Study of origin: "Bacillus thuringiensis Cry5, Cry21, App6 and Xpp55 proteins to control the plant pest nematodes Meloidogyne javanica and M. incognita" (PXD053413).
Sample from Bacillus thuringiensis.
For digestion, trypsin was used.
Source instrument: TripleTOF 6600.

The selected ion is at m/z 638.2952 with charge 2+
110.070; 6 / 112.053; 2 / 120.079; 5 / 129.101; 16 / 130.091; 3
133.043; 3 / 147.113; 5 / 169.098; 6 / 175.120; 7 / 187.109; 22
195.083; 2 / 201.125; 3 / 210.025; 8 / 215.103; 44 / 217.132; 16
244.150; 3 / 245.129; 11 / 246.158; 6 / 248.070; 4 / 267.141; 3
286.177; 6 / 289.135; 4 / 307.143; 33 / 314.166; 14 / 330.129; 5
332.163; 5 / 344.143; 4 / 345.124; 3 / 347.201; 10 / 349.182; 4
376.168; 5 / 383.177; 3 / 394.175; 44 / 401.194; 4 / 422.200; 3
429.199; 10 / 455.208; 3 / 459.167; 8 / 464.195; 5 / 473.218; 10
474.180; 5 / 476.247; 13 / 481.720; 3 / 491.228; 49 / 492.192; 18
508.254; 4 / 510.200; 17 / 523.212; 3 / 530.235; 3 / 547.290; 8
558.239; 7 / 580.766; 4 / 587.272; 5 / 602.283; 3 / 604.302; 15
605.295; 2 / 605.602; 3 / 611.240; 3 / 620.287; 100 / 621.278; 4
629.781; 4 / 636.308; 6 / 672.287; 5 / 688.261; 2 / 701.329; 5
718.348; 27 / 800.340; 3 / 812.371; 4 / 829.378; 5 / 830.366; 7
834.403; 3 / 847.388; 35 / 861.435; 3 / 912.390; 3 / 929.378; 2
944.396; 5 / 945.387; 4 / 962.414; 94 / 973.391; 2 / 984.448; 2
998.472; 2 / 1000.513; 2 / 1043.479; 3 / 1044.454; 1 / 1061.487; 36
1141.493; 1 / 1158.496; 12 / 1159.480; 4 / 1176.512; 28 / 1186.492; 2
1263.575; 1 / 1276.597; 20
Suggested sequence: VDVDENQETAR, near certain, 99%
Chemical formula: C50H82N16O23 | Mass error: +1.5 ppm
Fragment matches: 962.414 = y8, 215.103 = b2, 1061.487 = y9, 847.388 = y7, 1176.512 = y10, 718.348 = y6, 187.109 = a2, 604.302 = y5, 314.166 = b3, 476.247 = y4, 1158.496 = y10-H2O, 347.201 = y3, 429.199 = b4, 830.366 = y7-NH3, 558.239 = b5, 175.120 = y1, 286.177 = a3, 246.158 = y2, 829.378 = y7-H2O, 672.287 = b6, 944.396 = y8-H2O, 330.129 = internal DVD, 701.329 = y6-NH3, 587.272 = y5-NH3, 1159.480 = y10-NH3, 629.781 = precursor-NH3 2+, 945.387 = y8-NH3, 344.143 = internal VDE, 800.340 = b7, 1043.479 = y9-H2O, 481.720 = y8 2+, 929.378 = b8, 1044.454 = y9-NH3